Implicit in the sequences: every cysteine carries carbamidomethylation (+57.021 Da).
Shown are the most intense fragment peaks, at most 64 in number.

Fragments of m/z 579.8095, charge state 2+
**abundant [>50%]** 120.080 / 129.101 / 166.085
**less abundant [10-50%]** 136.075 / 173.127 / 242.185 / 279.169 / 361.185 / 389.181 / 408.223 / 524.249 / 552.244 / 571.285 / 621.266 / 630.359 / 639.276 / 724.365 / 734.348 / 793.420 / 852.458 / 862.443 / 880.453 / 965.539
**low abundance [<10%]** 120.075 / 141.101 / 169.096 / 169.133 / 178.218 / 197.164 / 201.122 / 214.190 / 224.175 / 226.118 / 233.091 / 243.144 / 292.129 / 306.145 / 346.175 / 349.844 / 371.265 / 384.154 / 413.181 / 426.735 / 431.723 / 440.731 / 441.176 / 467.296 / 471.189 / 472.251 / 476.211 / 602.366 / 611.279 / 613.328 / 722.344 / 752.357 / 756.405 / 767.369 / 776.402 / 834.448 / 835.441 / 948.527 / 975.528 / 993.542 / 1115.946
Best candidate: KIPAGYYSLF
Assignment confidence: 0.99
Modifications: none | Elemental formula: C58H83N11O14 | Monoisotopic mass: 1157.6121 Da | Precursor error: -6.6 ppm | Backbone bonds with an ion: 6 of 9 | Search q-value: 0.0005 | Organism: Flavobacterium johnsoniae | Termini: one end was not made by the enzyme
Peak identities:
166.085	y(1)
120.080	F immonium
389.181	int PAGY
136.075	Y immonium
639.276	int PAGYYS
552.244	int PAGYY
862.443	b(8)-H2O
880.453	b(8)
630.359	b(6)
279.169	y(2)
173.127	int SL-CO
242.185	b(2)
852.458	a(8)
965.539	a(9)
793.420	b(7)
226.118	int PAG
201.122	int SL
993.542	b(9)
602.366	a(6)
776.402	b(7)-NH3
467.296	b(5)
169.096	int PA
613.328	b(6)-NH3
384.154	int GYY
141.101	int PA-CO
975.528	b(9)-H2O
431.723	b(8)-H2O(2+)
440.731	b(8)(2+)
224.175	b(2)-H2O
471.189	int GYYS
292.129	int AGY
214.190	a(2)

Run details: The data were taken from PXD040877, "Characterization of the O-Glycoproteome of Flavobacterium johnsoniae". The sample is from Flavobacterium johnsoniae UW101. The study characterises the O-glycoproteome of the gliding Bacteroidota bacterium Flavobacterium johnsoniae, identifying glycosylation sites and the major glycan structure. Cells were fractionated into membrane (cell envelope), soluble and culture fluid fractions. Each fraction was separated by SDS-PAGE into 12 bands and analysed. Conditions of this sample: strain: UW101; material: soluble fraction; extract: SDS-PAGE gel bands, trypsin digest. Proteins were digested with trypsin. The mass spectrometer was Orbitrap Fusion Lumos.